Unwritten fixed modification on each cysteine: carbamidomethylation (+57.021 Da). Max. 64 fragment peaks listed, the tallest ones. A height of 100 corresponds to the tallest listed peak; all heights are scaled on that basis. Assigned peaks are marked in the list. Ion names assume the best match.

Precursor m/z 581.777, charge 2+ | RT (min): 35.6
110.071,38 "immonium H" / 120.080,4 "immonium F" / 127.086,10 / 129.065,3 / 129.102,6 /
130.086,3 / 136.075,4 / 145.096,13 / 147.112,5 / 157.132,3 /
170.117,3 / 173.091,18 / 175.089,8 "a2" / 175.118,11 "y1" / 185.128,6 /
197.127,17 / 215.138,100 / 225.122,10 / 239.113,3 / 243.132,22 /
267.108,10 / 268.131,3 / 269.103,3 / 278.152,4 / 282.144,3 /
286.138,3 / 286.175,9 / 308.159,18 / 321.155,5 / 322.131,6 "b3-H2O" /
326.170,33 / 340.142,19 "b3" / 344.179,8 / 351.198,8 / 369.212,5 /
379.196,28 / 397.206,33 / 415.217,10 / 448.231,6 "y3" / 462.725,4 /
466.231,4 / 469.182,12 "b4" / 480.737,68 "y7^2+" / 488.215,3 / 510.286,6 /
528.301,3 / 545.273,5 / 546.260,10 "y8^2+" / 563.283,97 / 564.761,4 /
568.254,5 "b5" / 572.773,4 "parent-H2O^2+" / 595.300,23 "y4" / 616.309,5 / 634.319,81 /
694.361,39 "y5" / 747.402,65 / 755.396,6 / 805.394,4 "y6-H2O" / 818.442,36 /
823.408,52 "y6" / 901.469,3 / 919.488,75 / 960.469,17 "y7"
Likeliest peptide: AMHEVFLCR
Reliability: high, 99%
Modifications: only the fixed ones
Chemical formula: C50H79N15O13S2
Monoisotopic mass: 1161.5423 Da
Bonds covered: 7 of 8
Source protein: Sorting nexin-6 (SNX6, Q9UNH7)
Residues: 142-150
Organism: Homo sapiens
Measured neutral mass: 1161.539 Da
Cleavage: one end was not made by the enzyme
Residues the ladder does not order: L7-C8

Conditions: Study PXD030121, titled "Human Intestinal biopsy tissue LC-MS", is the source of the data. Derived from Homo sapiens. Sample details: material: colon biopsy tissue; clinical group: severe ulcerative colitis; treatment: none (no infliximab history). The digesting enzyme was trypsin. These are HCD spectra acquired on Orbitrap Exploris 480.